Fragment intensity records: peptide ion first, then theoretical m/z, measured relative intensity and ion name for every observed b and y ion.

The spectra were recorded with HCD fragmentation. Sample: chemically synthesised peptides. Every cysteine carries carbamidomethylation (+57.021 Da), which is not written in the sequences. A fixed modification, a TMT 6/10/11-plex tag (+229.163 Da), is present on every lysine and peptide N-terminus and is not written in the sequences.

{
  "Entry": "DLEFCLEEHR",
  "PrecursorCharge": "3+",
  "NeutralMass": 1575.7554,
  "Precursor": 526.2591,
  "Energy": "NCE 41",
  "mz_array": [1265.59,990.45,843.38,734.39,683.35,587.32,570.26,458.28,441.22,345.20,312.18,175.12,156.59],
  "intensity_array": [4.0,2.0,11.0,22.0,23.0,100.0,28.0,65.0,15.0,38.0,34.0,53.0,2.0],
  "ann": ["b8","y7","y6","b4","y5","b3","y4","b2","y3","b1","y2","y1","y2 2+"]
}

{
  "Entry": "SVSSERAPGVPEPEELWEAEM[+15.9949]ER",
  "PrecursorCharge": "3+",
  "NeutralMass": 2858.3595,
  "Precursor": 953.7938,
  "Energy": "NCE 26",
  "mz_array": [1660.72,1434.62,1425.75,1343.13,1272.09,1205.09,1199.66,1140.57,1105.05,1079.48,1040.53,966.40,947.49,946.52,890.95,830.86,826.43,780.32,719.38,717.81,713.38,651.28,648.86,600.33,550.80,473.76,451.20,438.24,416.27,317.20,175.12],
  "intensity_array": [9.0,17.0,8.0,15.0,8.0,12.0,19.0,7.0,30.0,10.0,16.0,9.0,52.0,8.0,28.0,14.0,17.0,8.0,14.0,15.0,100.0,23.0,4.0,38.0,7.0,21.0,9.0,17.0,6.0,9.0,26.0],
  "ann": ["y13","y11","b12","b22 2+","y22 2+","b20 2+","b10","b19 2+","b18 2+","y8","b17 2+","y7","b16 2+","b7","b15 2+","y13 2+","b14 2+","y6","b5","y11 2+","b12 2+","y5","b11 2+","b10 2+","b9 2+","b7 2+","y3","b6 2+","b2","b1","y1"]
}

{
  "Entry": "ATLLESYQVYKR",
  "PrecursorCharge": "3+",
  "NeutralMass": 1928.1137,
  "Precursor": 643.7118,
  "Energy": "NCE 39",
  "mz_array": [1301.71,1172.66,1135.62,1007.56,922.57,878.01,844.50,814.96,794.51,764.44,757.47,707.90,695.44,651.36,628.42,586.83,543.32,532.38,515.34,461.79,402.26,397.76,348.22,301.21,175.12],
  "intensity_array": [11.6,14.5,8.7,5.8,8.7,31.9,56.5,42.0,13.0,30.4,66.7,26.1,21.7,13.0,72.5,76.8,5.8,7.2,100.0,8.7,43.5,10.1,7.2,44.9,71.0],
  "ann": ["y8","y7","b8","b7","y5","b11 2+","b6","y11 2+","y4","y10 2+","b5","y9 2+","y3","y8 2+","b4","y7 2+","y6 2+","y2","b3","y5 2+","b2","y4 2+","y3 2+","b1","y1"]
}

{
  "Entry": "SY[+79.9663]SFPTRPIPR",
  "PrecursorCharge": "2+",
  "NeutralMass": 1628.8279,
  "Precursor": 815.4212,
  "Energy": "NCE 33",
  "mz_array": [1358.67,1313.64,1148.53,1070.61,983.58,836.51,728.37,679.84,657.32,647.26,638.41,574.77,560.23,482.31,418.76,317.20,272.17,175.12],
  "intensity_array": [28.0,16.0,34.0,13.0,18.0,76.0,32.0,30.0,8.0,31.0,15.0,15.0,22.0,94.0,8.0,36.0,100.0,46.0],
  "ann": ["b9","y10","b7","y9","y8","y7","b10 2+","b9 2+","y10 2+","b3","y5","b7 2+","b2","y4","y7 2+","b1","y2","y1"]
}

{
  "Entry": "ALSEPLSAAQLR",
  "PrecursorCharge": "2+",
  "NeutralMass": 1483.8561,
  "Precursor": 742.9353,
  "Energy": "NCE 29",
  "mz_array": [1310.75,1197.67,1184.66,1071.58,1069.61,984.55,927.53,855.50,840.50,727.42,645.37,630.37,558.34,501.32,487.30,414.29,301.21,288.20,175.12],
  "intensity_array": [12.5,15.6,34.4,43.8,15.6,15.6,6.2,100.0,12.5,6.2,6.2,93.8,6.2,21.9,3.1,46.9,53.1,6.2,34.4],
  "ann": ["b11","b10","y11","y10","b9","y9","b7","y8","b6","b5","y6","b4","y5","b3","y4","b2","b1","y2","y1"]
}

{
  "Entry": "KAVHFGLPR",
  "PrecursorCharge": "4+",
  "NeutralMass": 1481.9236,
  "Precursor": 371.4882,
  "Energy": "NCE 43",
  "mz_array": [757.53,658.47,589.35,587.43,447.80,442.28,385.26,379.27,363.71,329.74,294.22,272.17,175.12],
  "intensity_array": [2.0,6.0,14.0,8.0,10.0,49.0,6.0,45.0,1.0,100.0,52.0,31.0,33.0],
  "ann": ["b3","b2","y5","b1","b4 2+","y4","y3","b3 2+","y6 2+","b2 2+","b1 2+","y2","y1"]
}

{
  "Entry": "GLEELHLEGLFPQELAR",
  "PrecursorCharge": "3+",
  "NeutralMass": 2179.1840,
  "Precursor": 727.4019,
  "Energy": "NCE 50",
  "mz_array": [1272.69,1159.61,1030.57,908.50,860.46,771.45,713.39,658.36,616.34,604.33,529.32,511.30,488.28,454.76,400.28,359.24,287.19,246.16,175.12],
  "intensity_array": [2.0,3.0,4.0,2.0,3.0,35.0,9.0,100.0,2.0,1.0,54.0,2.0,2.0,6.0,20.0,7.0,15.0,3.0,16.0],
  "ann": ["y11","y10","y9","b6","y7","b5","y6","b4","y5","b9 2+","b3","b7 2+","y4","b6 2+","b2","y3","b1","y2","y1"]
}